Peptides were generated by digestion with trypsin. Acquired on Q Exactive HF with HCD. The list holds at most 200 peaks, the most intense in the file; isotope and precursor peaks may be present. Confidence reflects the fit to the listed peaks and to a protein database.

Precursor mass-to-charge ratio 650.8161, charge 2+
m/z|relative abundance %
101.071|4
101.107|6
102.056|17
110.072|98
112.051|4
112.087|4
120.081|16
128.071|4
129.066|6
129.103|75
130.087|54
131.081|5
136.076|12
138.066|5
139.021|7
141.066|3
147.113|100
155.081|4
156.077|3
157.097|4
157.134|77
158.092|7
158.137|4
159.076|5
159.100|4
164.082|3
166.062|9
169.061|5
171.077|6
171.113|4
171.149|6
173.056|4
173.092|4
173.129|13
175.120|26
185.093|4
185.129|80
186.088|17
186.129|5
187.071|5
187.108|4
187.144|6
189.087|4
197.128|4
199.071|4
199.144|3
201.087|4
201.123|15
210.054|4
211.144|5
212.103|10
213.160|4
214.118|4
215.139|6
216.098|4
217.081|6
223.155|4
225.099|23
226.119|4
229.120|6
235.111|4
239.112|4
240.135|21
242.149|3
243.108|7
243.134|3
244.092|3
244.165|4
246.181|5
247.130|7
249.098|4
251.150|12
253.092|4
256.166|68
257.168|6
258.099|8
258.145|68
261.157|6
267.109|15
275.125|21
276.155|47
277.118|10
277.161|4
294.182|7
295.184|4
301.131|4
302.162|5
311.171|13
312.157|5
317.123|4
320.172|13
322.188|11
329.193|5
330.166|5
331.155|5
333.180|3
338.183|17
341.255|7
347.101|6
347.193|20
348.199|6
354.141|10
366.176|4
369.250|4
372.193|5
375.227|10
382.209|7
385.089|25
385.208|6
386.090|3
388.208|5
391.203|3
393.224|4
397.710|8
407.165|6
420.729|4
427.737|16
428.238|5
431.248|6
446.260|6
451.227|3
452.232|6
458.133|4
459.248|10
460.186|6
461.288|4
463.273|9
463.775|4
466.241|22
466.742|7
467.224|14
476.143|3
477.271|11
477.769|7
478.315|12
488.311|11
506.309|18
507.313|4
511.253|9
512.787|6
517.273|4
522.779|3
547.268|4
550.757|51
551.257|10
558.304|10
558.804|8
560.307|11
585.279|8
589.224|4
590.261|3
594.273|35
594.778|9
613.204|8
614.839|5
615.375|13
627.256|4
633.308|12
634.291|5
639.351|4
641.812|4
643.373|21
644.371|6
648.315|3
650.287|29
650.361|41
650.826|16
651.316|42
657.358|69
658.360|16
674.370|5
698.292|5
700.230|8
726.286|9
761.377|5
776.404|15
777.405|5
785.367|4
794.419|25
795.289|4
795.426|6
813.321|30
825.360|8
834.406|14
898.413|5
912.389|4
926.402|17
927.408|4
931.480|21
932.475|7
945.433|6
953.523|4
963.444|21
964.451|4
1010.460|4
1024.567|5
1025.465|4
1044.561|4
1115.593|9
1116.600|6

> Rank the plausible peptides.
ISHEC[Carbamidomethyl]ADLVEK
Match confidence: very high
Competing matches: none close

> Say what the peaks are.
imm. K at 101.107, imm. E at 102.056, imm. H at 110.072, y(1)-18 at 129.103, y(1)-17 at 130.087, y(1) at 147.113, a(2) at 173.129, b(2) at 201.123, y(2)-18 at 258.145, y(2) at 276.155, y(2) isotope at 277.161, b(3)-18 at 320.172, b(3) at 338.183, int C[Carbamidomethyl]AD at 347.101, int SHE at 354.141, y(3) at 375.227, b(7)^2+ at 407.165, int C[Carbamidomethyl]ADL at 460.186, b(4) at 467.224, int EC[Carbamidomethyl]AD at 476.143, y(4) at 488.311, y(9)^2+ at 550.757, y(9)^2+ isotope at 551.257, y(10)^2+ at 594.273, y(10)^2+ isotope at 594.778, b(5) at 627.256, parent-18^2+ at 641.812, y(6) at 674.370, b(6) at 698.292, b(7) at 813.321, y(7) at 834.406, a(8) at 898.413, b(8) at 926.402, b(8) isotope at 927.408, y(8)-18 at 945.433, y(8) at 963.444, y(8) isotope at 964.451, b(9) at 1025.465

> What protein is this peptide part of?
Deoxyribonuclease TATDN1 (crn-2, G5EG18, Caenorhabditis elegans), residues 46 to 56.

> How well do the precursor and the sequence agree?
That is an error of +3.6 ppm, since the calculated m/z is 650.8137.